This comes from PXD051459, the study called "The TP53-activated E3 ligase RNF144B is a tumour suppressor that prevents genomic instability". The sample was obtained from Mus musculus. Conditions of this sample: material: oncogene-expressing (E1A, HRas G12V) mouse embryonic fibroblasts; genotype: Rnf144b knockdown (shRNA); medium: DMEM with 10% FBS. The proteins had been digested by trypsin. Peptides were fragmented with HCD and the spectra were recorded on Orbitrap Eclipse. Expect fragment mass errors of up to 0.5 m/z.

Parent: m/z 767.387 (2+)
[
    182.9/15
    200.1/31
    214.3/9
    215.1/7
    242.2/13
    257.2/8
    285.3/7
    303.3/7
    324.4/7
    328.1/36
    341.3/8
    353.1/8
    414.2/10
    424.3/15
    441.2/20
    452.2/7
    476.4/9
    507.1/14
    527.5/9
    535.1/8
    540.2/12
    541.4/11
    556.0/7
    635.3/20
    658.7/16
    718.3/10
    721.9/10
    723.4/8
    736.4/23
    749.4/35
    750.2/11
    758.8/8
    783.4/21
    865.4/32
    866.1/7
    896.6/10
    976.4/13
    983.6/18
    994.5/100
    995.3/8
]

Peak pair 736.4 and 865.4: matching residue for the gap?
The two peaks differ by 129.0; this matches glutamate (E), residue mass 129.0.

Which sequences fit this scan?
AQQLVEETQGFQR (very strong)

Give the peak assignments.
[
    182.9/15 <b2-17>
    200.1/31 <b2>
    214.3/9 <?>
    215.1/7 <?>
    242.2/13 <?>
    257.2/8 <?>
    285.3/7 <y2-18>
    303.3/7 <y2>
    324.4/7 <?>
    328.1/36 <b3>
    341.3/8 <?>
    353.1/8 <?>
    414.2/10 <?>
    424.3/15 <b4-17 or y7-18^2+>
    441.2/20 <b4>
    452.2/7 <?>
    476.4/9 <?>
    507.1/14 <y4>
    527.5/9 <?>
    535.1/8 <?>
    540.2/12 <b5>
    541.4/11 <?>
    556.0/7 <?>
    635.3/20 <y5>
    658.7/16 <?>
    718.3/10 <y6-18>
    721.9/10 <?>
    723.4/8 <?>
    736.4/23 <y6>
    749.4/35 <?>
    750.2/11 <?>
    758.8/8 <?>
    783.4/21 <?>
    865.4/32 <y7>
    866.1/7 <?>
    896.6/10 <?>
    976.4/13 <y8-18>
    983.6/18 <?>
    994.5/100 <y8>
    995.3/8 <y8 isotope>
]

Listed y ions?
y2, y4, y5, y6, y7 and y8.

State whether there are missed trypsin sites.
No site was missed.

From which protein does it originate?
Plectin (Plec, Q9QXS1), residues 2499 to 2511.